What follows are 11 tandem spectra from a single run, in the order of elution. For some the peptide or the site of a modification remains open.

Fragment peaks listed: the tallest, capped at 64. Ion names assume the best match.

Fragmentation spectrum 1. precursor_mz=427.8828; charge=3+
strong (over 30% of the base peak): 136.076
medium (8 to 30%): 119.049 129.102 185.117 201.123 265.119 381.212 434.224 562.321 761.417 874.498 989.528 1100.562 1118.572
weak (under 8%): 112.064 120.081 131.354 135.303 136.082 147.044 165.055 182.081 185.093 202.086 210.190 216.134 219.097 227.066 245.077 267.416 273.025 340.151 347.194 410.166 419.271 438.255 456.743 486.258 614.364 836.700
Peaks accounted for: 219.10 y2; 347.19 y3; 434.22 y4; 562.32 y5; 761.42 y7; 381.21 y7++; 874.50 y8; 989.53 y9; 1118.57 y10; 486.26 y9-H2O++; 1100.56 y10-H2O; 265.12 a2; 216.13 int. KS; 227.07 int. ED-H2O; 245.08 int. ED; 136.08 Y immonium
Possible sequences:
* YEDIAQKSKAE (firm, 99%)

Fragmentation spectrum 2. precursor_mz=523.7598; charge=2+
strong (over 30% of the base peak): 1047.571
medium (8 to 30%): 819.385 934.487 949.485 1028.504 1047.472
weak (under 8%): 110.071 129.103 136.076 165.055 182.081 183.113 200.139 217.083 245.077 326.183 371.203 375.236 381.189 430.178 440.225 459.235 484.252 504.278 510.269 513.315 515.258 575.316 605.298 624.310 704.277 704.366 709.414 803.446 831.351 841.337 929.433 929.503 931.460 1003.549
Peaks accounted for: 375.24 y3; 504.28 y4; 575.32 y5; 819.39 y7; 929.43 b8; 200.14 a2
Possible sequences:
* QVDEAETRV (good, 90%)

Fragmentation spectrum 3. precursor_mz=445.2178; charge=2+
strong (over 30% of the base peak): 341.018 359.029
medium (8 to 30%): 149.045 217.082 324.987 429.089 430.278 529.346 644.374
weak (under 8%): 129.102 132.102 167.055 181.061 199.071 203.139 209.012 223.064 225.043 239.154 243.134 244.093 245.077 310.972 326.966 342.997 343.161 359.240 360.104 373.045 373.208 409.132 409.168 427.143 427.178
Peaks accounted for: 132.10 y1; 203.14 y2; 244.09 b2; 343.16 b3
Possible sequences:
* NEVETNAL (fair, 75%)
* QDVQSEAL (speculative, 15%)
More than one sequence is compatible with the scan.
Probable co-eluting peptide: DEDVARAI, charge 2, m/z 444.73; its peaks: 245.08 b2; 359.24 y3; 360.10 b3; 430.28 y4; 529.35 y5; 644.37 y6

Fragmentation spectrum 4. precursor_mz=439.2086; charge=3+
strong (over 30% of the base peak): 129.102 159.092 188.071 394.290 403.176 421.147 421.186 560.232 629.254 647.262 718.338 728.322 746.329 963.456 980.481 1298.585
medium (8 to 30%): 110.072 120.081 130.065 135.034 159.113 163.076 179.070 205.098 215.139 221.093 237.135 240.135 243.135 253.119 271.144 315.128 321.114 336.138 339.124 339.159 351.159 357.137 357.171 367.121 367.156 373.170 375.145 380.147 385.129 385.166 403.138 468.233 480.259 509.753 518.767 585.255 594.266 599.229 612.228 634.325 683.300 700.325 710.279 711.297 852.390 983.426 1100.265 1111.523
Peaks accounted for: 205.10 y1; 336.14 y2; 594.27 y9++; 373.17 b3; 980.48 b8; 1111.52 b9; 585.26 y9-H2O++; 240.14 b2-H2O; 599.23 b5-NH3; 963.46 b8-NH3; 110.07 H immonium; 159.09 W immonium
Possible sequences:
* KEDQDKVHMW (good, 90%)

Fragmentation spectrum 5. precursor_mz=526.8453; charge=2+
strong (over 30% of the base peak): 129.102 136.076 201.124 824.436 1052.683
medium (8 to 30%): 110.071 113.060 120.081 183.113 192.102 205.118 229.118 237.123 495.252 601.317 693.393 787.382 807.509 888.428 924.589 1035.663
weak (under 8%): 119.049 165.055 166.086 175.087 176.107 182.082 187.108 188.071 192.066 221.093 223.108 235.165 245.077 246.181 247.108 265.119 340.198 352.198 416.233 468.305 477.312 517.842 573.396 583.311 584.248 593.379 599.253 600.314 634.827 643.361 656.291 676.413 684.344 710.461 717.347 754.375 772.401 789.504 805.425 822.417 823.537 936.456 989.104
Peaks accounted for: 246.18 y2; 573.40 y5; 710.46 y6; 823.54 y7; 924.59 y8; 593.38 b5; 807.51 b7; 468.31 b8++; 676.41 b6-H2O; 789.50 b7-H2O; 517.84 precursor-H2O++; 1052.68 precursor; 110.07 H immonium
Possible sequences:
* KTIHLTLKV (good, 90%)

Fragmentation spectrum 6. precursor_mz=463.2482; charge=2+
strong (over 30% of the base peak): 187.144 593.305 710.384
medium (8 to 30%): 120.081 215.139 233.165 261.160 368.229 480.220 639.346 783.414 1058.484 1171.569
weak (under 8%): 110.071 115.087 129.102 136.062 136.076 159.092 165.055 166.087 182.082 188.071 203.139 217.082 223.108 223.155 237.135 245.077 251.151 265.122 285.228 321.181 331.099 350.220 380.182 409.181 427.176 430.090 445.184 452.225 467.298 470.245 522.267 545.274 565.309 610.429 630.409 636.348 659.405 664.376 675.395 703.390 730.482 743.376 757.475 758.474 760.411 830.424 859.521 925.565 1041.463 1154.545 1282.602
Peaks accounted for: 166.09 y1; 223.11 y2; 636.35 y6; 783.41 y7; 703.39 b7; 760.41 b8; 115.09 a2; 675.40 a7; 120.08 F immonium
Possible sequences:
* AAFSRAVGF (good, 90%)

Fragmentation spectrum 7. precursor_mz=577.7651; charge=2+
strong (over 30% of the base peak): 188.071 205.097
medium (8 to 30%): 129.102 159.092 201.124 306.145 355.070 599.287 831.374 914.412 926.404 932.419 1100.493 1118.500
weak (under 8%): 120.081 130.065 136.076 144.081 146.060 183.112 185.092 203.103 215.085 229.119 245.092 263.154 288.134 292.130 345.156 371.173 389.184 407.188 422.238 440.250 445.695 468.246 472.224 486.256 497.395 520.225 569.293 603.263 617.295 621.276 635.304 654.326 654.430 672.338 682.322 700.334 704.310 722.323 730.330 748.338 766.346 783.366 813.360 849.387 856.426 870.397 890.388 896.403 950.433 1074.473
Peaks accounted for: 205.10 y1; 306.15 y2; 407.19 y3; 926.40 y7; 229.12 b2; 486.26 b4; 617.30 b5; 748.34 b6; 849.39 b7; 950.43 b8; 288.13 y2-H2O; 389.18 y3-H2O; 520.23 y4-H2O; 468.25 b4-H2O; 599.29 b5-H2O; 730.33 b6-H2O; 831.37 b7-H2O; 932.42 b8-H2O; 201.12 a2; 159.09 W immonium
Possible sequences:
* EVKEMMTTW (firm, 99%)

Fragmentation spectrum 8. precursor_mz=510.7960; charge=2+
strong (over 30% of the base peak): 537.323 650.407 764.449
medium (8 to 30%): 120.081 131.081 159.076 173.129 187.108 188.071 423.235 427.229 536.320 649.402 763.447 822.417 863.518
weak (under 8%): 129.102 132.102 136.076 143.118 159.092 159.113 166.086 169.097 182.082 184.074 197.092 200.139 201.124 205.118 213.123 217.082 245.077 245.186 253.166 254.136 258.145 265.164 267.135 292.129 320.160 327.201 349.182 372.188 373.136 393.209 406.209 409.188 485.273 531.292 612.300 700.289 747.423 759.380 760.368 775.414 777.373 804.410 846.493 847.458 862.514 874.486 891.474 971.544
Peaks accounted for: 166.09 y1; 267.14 y2; 423.24 y3; 536.32 y4; 649.40 y5; 763.45 y6; 862.51 y7; 159.08 b2; 258.15 b3; 372.19 b4; 485.27 b5; 406.21 y3-NH3; 131.08 a2; 327.20 int. VNI; 120.08 F immonium
Possible sequences:
* SAVNIIRTF (firm, 99%)

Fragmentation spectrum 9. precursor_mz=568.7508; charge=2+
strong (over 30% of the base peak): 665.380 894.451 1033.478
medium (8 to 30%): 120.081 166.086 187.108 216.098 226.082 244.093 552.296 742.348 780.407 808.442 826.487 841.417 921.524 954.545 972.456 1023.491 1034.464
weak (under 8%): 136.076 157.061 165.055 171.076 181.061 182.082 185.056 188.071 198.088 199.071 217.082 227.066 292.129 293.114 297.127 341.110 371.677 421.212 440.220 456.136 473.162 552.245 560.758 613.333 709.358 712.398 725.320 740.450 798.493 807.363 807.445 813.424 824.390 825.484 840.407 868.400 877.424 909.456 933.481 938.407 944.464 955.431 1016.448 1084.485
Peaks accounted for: 709.36 b6; 227.07 b2-H2O; 217.08 a2; 136.08 Y immonium
Possible sequences:
* DETIHIYDM (tentative, 40%)
Probable co-eluting peptide: NENDIRVMF, charge 2, m/z 569.27; its peaks: 166.09 y1; 244.09 b2; 297.13 y2; 473.16 b4; 552.30 y4; 665.38 y5; 742.35 b6; 780.41 y6; 841.42 b7; 894.45 y7; 972.46 b8; 1023.49 y8

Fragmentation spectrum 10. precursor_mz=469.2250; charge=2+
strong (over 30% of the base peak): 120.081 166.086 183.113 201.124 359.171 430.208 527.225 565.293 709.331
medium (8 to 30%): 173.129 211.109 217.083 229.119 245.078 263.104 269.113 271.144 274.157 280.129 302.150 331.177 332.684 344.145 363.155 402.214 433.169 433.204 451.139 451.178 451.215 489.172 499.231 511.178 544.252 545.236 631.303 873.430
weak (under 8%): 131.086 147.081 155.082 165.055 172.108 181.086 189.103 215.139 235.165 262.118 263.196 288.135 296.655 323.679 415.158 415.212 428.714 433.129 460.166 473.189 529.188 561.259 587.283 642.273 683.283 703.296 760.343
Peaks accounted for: 166.09 y1; 280.13 y2; 709.33 y7; 229.12 b2; 587.28 b6; 262.12 y2-H2O; 263.10 y2-NH3; 211.11 b2-H2O; 201.12 a2; 302.15 int. PGF; 359.17 int. PGFG; 430.21 int. PGFGA; 544.25 int. PGFGAN; 120.08 F immonium
Possible sequences:
* EVPGFGANF (firm, 99%)

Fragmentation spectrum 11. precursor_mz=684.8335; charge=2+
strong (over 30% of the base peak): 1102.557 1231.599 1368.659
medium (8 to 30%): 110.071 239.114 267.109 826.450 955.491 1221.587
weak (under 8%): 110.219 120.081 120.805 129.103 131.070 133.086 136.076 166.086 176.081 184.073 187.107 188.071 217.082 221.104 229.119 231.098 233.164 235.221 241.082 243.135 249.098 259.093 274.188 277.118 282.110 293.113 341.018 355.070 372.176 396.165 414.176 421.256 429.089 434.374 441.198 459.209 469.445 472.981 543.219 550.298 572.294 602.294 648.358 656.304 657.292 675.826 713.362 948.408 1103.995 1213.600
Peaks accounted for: 166.09 y1; 421.26 y3; 550.30 y4; 713.36 y5; 826.45 y6; 955.49 y7; 1102.56 y8; 1231.60 y9; 267.11 b2; 414.18 b3; 543.22 b4; 656.30 b5; 948.41 b7; 602.29 b9++; 1213.60 y9-H2O; 249.10 b2-H2O; 396.17 b3-H2O; 239.11 a2; 675.83 precursor-H2O++; 1368.66 precursor; 229.12 int. EV; 243.14 int. EL; 277.12 int. EF; 293.11 int. YE; 110.07 H immonium; 120.08 F immonium; 136.08 Y immonium
Possible sequences:
* HEFELYEVRF (firm, 99%)

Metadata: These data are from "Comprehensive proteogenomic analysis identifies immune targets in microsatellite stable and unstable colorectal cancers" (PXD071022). The biological source of the sample is Homo sapiens. Sample conditions: material: primary tumor tissue (large intestine); clinical group: colorectal adenocarcinoma; extract: HLA class I peptides (W6/32 immunoprecipitation). Sample preparation did not include digestion with a protease. These spectra were measured on Orbitrap Ascend.